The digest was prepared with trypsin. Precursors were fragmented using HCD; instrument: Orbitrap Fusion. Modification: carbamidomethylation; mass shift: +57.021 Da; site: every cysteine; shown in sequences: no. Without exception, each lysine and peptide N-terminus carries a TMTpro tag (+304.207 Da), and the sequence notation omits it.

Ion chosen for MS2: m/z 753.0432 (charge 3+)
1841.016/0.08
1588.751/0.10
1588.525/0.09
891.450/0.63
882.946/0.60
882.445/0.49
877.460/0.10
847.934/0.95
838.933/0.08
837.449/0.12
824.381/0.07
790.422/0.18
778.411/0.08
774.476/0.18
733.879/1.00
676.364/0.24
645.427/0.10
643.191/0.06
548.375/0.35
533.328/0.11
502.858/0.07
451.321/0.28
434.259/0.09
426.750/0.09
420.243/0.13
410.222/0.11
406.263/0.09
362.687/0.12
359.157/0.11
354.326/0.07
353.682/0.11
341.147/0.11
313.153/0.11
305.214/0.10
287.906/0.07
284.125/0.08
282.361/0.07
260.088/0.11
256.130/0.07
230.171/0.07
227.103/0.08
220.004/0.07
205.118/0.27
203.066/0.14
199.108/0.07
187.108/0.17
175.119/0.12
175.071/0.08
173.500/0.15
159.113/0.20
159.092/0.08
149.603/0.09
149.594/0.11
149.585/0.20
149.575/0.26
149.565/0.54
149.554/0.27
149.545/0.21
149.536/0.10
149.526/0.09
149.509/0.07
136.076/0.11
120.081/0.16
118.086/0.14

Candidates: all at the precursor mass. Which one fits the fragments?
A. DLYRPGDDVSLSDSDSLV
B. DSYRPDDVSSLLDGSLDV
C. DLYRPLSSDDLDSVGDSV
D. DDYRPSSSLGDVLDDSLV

C, peptide DLYRPLSSDDLDSVGDSV. Match counts for b and y ions: 4 for A, 2 for B, 10 for C and 2 for D.

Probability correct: 0.99
Peak labels: {"118.086": "y1", "205.118": "y2", "420.243": "b1", "533.328": "b2", "426.750": "b4^2", "676.364": "b9^2", "733.879": "b10^2", "790.422": "b11^2", "847.934": "b12^2", "891.450": "b13^2", "187.108": "y2-H2O", "359.157": "y4-H2O", "838.933": "b12-H2O^2", "882.445": "b13-H2O^2", "175.071": "int SS", "203.066": "int SD", "260.088": "int GDS", "136.076": "imm Y", "305.214": "intact tag", "882.946": "b13-H2O^2+i"}